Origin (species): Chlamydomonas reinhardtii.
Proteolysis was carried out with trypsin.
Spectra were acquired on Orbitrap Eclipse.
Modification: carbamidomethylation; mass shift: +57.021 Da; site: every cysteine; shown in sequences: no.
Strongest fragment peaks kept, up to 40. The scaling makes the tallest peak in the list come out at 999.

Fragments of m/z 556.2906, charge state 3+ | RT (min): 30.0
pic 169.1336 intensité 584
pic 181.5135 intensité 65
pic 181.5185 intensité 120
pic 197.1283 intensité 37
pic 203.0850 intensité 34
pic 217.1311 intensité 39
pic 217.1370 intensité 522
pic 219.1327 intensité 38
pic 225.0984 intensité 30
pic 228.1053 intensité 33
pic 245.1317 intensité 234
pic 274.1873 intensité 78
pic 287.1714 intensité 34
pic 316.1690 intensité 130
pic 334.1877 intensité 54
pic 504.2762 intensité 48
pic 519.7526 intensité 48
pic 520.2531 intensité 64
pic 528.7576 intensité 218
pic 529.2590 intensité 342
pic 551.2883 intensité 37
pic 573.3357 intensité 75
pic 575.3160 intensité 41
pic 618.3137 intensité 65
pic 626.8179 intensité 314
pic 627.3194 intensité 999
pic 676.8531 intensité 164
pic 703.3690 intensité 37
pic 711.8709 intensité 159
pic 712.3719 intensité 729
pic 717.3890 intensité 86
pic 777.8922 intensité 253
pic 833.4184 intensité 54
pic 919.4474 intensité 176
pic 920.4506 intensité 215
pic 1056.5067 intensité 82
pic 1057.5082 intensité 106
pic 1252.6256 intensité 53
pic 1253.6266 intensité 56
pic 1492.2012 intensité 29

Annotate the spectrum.
y(2) (274.1873); y(4) (504.2762); y(5) (575.3160); y(7) (717.3890); y(9) (919.4474); y(10) (1056.5067); y(10)++ (528.7576); y(12) (1252.6256); y(12)++ (626.8179); y(14)++ (711.8709); b(2) (245.1317); b(3) (316.1690); y(10)-H2O++ (519.7526); a(2) (217.1370); internal PVH (334.1877); y(10) isotope (1057.5082); y(12) isotope (1253.6266)

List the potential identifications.
LMAVPVHSDAAATEVR
Probability: 99%